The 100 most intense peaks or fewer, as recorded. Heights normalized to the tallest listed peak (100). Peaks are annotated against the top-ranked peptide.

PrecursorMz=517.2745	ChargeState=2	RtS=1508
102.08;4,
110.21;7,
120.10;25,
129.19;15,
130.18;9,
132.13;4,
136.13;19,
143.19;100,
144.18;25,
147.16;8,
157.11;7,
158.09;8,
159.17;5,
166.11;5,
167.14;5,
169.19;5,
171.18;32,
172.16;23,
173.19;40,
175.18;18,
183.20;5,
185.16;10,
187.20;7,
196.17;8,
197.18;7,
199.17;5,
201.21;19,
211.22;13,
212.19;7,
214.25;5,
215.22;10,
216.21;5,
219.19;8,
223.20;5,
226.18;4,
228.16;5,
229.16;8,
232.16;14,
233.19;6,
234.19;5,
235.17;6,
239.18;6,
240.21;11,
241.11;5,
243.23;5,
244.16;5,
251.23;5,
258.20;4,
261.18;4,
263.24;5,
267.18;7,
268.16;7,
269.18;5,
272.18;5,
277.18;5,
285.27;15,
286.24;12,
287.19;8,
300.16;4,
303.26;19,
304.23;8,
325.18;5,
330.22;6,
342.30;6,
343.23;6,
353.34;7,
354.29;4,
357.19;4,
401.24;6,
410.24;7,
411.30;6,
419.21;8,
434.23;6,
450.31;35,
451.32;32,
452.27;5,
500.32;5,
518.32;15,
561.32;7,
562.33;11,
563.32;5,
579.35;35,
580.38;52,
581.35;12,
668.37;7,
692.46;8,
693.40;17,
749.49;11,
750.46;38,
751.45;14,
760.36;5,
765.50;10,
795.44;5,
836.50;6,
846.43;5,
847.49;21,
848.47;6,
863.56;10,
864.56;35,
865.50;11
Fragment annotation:
* 175.18 = y1 +R
* 232.16 = y2 +G
* 303.26 = y3 +A
* 450.31 = y4 +F
* 579.35 = y5 +E
* 692.46 = y6 +L
* 749.49 = y7 +G
* 863.56 = y8 +N
* 171.18 = b2 +GL
* 342.30 = b4 +NG
* 158.09 = y1-NH3
* 215.22 = y2-NH3
* 561.32 = y5-H2O
* 562.33 = y5-NH3
* 846.43 = y8-NH3
* 267.18 = b3-H2O
* 325.18 = b4-NH3
* 143.19 = a2
* 285.27 = b3 or y3-H2O
* 120.10 = immonium F
* 563.32 = y5-NH3 iso1
Likeliest peptide: GLNGLEFAGR (confident)
Error: -0.8 ppm
Intensity explained: 33%
Bonds covered: 8 of 9
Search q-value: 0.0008
From protein: Hexamerin 110 (Hex110, A0A7M6UMR7)
Taxon: Apis mellifera

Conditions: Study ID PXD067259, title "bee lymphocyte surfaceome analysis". Origin (species): Apis mellifera. Sample details: material: hemocytes; extract: cell-surface tryptic shaving peptides. Protease for the digest: trypsin. Mass spectrometer: Orbitrap Exploris 240. Fragmentation method: HCD. Expect fragment mass errors of up to 0.5 m/z.